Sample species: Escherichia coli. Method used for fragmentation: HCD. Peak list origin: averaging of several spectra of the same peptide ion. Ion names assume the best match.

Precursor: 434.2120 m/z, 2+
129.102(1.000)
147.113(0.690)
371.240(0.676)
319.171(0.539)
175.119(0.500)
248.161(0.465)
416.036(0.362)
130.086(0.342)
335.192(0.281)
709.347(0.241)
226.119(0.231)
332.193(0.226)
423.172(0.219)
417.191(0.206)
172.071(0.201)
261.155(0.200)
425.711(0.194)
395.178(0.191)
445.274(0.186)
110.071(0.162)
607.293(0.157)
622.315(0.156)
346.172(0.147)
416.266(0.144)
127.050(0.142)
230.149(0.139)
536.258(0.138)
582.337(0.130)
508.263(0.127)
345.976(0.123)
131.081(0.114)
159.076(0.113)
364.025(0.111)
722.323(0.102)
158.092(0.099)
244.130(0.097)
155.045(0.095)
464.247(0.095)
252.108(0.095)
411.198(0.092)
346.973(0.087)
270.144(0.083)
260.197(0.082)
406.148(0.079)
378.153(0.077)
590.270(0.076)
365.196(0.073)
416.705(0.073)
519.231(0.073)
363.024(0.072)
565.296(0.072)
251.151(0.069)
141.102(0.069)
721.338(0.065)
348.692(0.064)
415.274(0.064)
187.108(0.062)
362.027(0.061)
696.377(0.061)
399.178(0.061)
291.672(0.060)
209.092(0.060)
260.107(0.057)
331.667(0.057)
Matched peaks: 175.119 -> y1 +R; 464.247 -> y4 +TST; 565.296 -> y5 +T; 622.315 -> y6 +G; 709.347 -> y7 +S; 159.076 -> b2 +AS; 158.092 -> y1-NH3; 346.172 -> y3-NH3; 131.081 -> a2
ID: ASSGTTSTR
Est. probability: 0.99
Close rivals: n/a
Mods: none | Matched intensity: 14% | Bonds covered: 5 of 8 | Protein match: Acetolactate synthase isozyme 1 large subunit (ilvB, P08142) | Location: 2-10